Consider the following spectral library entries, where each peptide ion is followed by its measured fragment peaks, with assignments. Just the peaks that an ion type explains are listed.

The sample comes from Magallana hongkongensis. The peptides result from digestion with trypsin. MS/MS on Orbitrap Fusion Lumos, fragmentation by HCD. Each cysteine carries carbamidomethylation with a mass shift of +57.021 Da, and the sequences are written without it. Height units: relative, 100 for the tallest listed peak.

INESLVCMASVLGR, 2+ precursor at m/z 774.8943
-----
173.13 [3] (SL-CO internal)
175.12 [9] (y1)
183.11 [4] (SL-H2O internal)
200.14 [4] (a2)
201.12 [6] (SL internal)
211.11 [6] (b2-NH3)
216.10 [3] (NE-CO internal)
226.08 [3] (NE-H2O internal)
228.13 [25] (b2)
232.14 [11] (y2)
244.09 [13] (NE internal)
312.16 [5] (ESL-H2O internal)
313.11 [8] (NES-H2O internal)
330.16 [3] (ESL internal)
331.12 [8] (NES internal)
340.15 [5] (b3-NH3)
345.22 [11] (y3)
357.18 [11] (b3)
426.20 [16] (b4-H2O)
427.18 [6] (b4-NH3)
444.21 [11] (b4)
444.29 [4] (y4)
531.32 [13] (y5)
539.28 [5] (b5-H2O)
557.29 [4] (b5)
602.36 [18] (y6)
733.40 [21] (y7)
876.41 [3] (y8-NH3)
893.43 [100] (y8)
992.50 [76] (y9)
1105.58 [28] (y10)
1192.61 [36] (y11)
1303.65 [3] (y12-H2O)
1321.66 [25] (y12)
1435.70 [5] (y13)
-----
Certainty: 0.99

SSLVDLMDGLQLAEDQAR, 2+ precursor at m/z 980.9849
-----
175.07 [4] (b2)
175.12 [8] (y1)
185.16 [3] (LV-CO internal)
201.12 [5] (SL internal)
213.16 [3] (LV internal)
229.12 [5] (DL internal)
246.16 [4] (y2)
270.14 [51] (b3-H2O)
288.16 [31] (b3)
328.19 [17] (LVD internal)
359.23 [7] (a4)
360.16 [3] (DLM internal)
369.21 [3] (b4-H2O)
374.21 [31] (y3)
387.22 [11] (b4)
415.22 [4] (SLVD internal)
484.24 [13] (b5-H2O)
489.24 [20] (y4)
502.25 [16] (b5)
587.34 [5] (a6)
597.32 [10] (b6-H2O)
615.34 [11] (b6)
618.28 [23] (y5)
689.32 [47] (y6)
728.37 [2] (b7-H2O)
746.38 [3] (b7)
802.41 [46] (y7)
900.41 [3] (b9-H2O)
912.45 [8] (y8-H2O)
913.44 [14] (y8-NH3)
918.42 [5] (b9)
930.46 [51] (y8)
1031.51 [3] (b10)
1043.55 [18] (y9)
1083.54 [4] (y10-NH3)
1100.57 [91] (y10)
1197.59 [4] (y11-H2O)
1198.57 [7] (y11-NH3)
1215.60 [100] (y11)
1328.63 [4] (y12-H2O)
1329.62 [5] (y12-NH3)
1346.64 [94] (y12)
1459.72 [31] (y13)
1556.74 [4] (y14-H2O)
1557.73 [6] (y14-NH3)
1574.75 [60] (y14)
1673.82 [8] (y15)
-----
Certainty: 0.99

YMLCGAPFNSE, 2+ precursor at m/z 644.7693
-----
120.08 [42] (Imm-F)
130.05 [20] (y1-H2O)
136.08 [34] (Imm-Y)
148.06 [70] (y1)
217.08 [40] (y2-H2O)
226.12 [24] (GAP internal)
235.09 [100] (y2)
267.12 [91] (a2)
289.10 [41] (CGA internal)
295.11 [80] (b2)
331.12 [28] (y3-H2O)
349.13 [15] (y3)
359.17 [84] (PFN internal)
402.18 [22] (LCGA internal)
408.19 [13] (b3)
446.20 [25] (PFNS internal)
575.25 [50] (y5-H2O)
576.23 [75] (y5-NH3)
593.26 [91] (y5)
668.29 [21] (a6)
696.28 [43] (b6)
-----
Certainty: 0.99

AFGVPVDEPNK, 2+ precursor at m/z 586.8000
-----
120.08 [11] (Imm-F)
129.10 [16] (y1-H2O)
147.11 [4] (y1)
191.12 [16] (a2)
205.10 [3] (FG internal)
219.11 [18] (b2)
276.13 [56] (b3)
347.21 [20] (a4)
358.21 [27] (y3)
375.20 [5] (b4)
399.70 [7] (y7++)
441.20 [3] (PVDE internal)
487.25 [4] (y4)
602.28 [6] (y5)
798.40 [100] (y7)
954.49 [12] (y9)
-----
Certainty: 0.99

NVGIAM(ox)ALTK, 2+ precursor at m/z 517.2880
-----
129.10 [7] (y1-H2O)
147.11 [3] (y1)
186.12 [100] (a2)
214.12 [35] (b2)
248.16 [9] (y2)
271.14 [12] (b3)
290.12 [4] (AM(ox)A internal)
432.28 [7] (y4)
586.36 [7] (y6-CH4SO)
650.35 [27] (y6)
756.46 [35] (y8-CH4SO)
763.44 [7] (y7)
820.46 [87] (y8)
-----
Certainty: 0.99

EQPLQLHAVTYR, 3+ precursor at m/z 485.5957
-----
175.12 [14] (y1)
183.15 [36] (PL-CO internal)
211.14 [22] (PL internal)
214.15 [4] (LQ-CO internal)
240.10 [46] (b2-H2O)
241.08 [10] (b2-NH3)
242.15 [13] (LQ internal)
251.15 [5] (LH internal)
258.11 [12] (b2)
337.15 [4] (b3-H2O)
339.20 [46] (QPL internal)
373.70 [18] (y6++)
399.90 [38] (y10+++)
430.24 [8] (y7++)
439.23 [20] (y3)
452.29 [12] (PLQL internal)
494.27 [12] (y8++)
538.30 [29] (y4)
550.81 [35] (y9++)
589.35 [8] (PLQLH internal)
590.83 [7] (y10-NH3++)
599.34 [100] (y10++)
609.33 [64] (y5)
654.86 [6] (y11-NH3++)
660.38 [10] (PLQLHA internal)
746.39 [84] (y6)
859.48 [53] (y7)
987.54 [29] (y8)
1100.62 [7] (y9)
-----
Certainty: 0.99